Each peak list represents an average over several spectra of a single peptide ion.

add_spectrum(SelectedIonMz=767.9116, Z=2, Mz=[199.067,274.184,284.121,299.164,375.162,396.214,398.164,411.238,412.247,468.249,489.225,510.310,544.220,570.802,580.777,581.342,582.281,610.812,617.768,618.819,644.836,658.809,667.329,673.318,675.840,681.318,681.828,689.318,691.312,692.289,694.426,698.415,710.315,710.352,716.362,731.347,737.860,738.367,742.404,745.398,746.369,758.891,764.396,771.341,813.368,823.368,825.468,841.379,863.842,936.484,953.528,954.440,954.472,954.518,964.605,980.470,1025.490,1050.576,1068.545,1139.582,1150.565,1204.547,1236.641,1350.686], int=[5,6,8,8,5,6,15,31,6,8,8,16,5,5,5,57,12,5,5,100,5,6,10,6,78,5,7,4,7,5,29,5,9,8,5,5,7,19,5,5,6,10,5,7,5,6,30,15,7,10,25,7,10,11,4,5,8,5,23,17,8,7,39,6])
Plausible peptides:
  AINPADQMIAVHVR	0.99
Theoretical neutral mass: 1533.8086 Da; Share of listed intensity explained: 72%; Residues whose order the peaks leave open: A1-I2, V13-R14
Assignments: 274.18 -> y(2), 411.24 -> y(3), 510.31 -> y(4), 581.34 -> y(5), 694.43 -> y(6), 825.47 -> y(7), 953.53 -> y(8), 1068.55 -> y(9), 1139.58 -> y(10), 1236.64 -> y(11), 618.82 -> y(11)(2+), 1350.69 -> y(12), 675.84 -> y(12)(2+), 299.16 -> b(3), 396.21 -> b(4), 582.28 -> b(6), 710.35 -> b(7), 841.38 -> b(8), 954.47 -> b(9), 1025.49 -> b(10), 667.33 -> y(12)-NH3(2+), 823.37 -> b(8)-H2O, 758.89 -> parent-H2O(2+), 284.12 -> int. PAD, 398.16 -> int. NPAD, 412.25 -> y(3) 13C, 954.52 -> y(8) 13C

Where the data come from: The biological material was derived from Zea mays. MS2 fragmentation method: CID.